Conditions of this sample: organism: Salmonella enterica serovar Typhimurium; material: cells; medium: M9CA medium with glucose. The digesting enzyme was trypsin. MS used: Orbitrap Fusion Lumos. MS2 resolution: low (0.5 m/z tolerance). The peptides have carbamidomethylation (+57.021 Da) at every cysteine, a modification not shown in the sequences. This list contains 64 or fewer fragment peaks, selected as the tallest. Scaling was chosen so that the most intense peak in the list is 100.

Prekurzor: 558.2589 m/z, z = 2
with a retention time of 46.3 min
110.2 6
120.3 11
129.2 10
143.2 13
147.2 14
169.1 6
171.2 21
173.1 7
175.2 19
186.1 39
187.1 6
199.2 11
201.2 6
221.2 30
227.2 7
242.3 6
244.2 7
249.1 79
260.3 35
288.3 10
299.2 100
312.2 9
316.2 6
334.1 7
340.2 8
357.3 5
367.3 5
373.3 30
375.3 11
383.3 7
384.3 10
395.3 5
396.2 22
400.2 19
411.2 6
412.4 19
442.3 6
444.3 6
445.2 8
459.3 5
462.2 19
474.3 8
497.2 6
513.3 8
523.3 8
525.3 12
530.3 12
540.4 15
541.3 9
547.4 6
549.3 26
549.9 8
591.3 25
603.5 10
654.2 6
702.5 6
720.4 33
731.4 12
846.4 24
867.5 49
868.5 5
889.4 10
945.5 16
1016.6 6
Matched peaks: y1 +R = 175.2, y2 +L = 288.3, y3 +S = 375.3, y4 +S = 462.2, y5 +E = 591.3, y6 +E = 720.4, y7 +F = 867.5, b2 +(pyro)-QH = 249.1, b3 +F = 396.2, b4 +E = 525.3, b5 +E = 654.2, y3-H2O = 357.3, y4-H2O = 444.3, y6-H2O = 702.5, a2 = 221.2, a4 = 497.2, p-H2O++ = 549.3, immonium H = 110.2, immonium F = 120.3, y7 isotope = 868.5
Candidates:
1. (pyro)-QHFEESSLR, 99%
Modifications: cyclisation to pyroglutamate on the N-terminus; Error: -1.0 ppm; Backbone bonds with an ion: 7 of 8; Neutral mass: 1114.503 Da; Order not shown by the fragments: Q1-H2